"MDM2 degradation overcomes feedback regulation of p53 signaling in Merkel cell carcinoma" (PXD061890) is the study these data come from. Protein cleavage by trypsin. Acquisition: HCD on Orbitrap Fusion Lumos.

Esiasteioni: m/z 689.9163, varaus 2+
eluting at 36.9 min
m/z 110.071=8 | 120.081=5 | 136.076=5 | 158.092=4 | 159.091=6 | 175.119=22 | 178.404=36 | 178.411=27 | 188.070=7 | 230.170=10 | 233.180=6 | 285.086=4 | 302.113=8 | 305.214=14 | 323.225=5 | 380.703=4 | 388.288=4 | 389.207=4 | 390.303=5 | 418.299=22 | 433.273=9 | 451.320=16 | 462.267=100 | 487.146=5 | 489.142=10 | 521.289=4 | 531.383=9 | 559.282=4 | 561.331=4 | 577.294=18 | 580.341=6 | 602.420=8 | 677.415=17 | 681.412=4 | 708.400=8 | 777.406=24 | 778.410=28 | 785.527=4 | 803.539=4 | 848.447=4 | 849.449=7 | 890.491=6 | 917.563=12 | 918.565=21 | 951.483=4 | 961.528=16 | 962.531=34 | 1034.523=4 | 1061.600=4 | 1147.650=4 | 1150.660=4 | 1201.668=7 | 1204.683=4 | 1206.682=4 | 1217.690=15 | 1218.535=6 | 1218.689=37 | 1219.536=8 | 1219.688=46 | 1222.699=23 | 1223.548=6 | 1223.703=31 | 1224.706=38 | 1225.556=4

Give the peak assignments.
y1 +R: 175.119
y4 +STV: 462.267
y5 +N[+0.9840]: 577.294
y7 +SI: 777.406
y7++: 389.207
y8 +A: 848.447
y9 +L: 961.528
b1 +[+304.2071]-L: 418.299
b2 +L: 531.383
b3 +A: 602.420
b6 +SIN[+0.9840]: 917.563
y1-NH3: 158.092
y5-H2O: 559.282
a1: 390.303
cleaved tag: 305.214

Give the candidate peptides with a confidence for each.
[+304.2071]-LLASIN[+0.9840]STVR
P(correct): 0.99

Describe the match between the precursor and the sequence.
A theoretical m/z of 689.9149 puts the error at +2.0 ppm.

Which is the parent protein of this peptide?
DNA damage-binding protein 1 (DDB1, Q16531), residues 880 to 889.

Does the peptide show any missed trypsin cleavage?
None.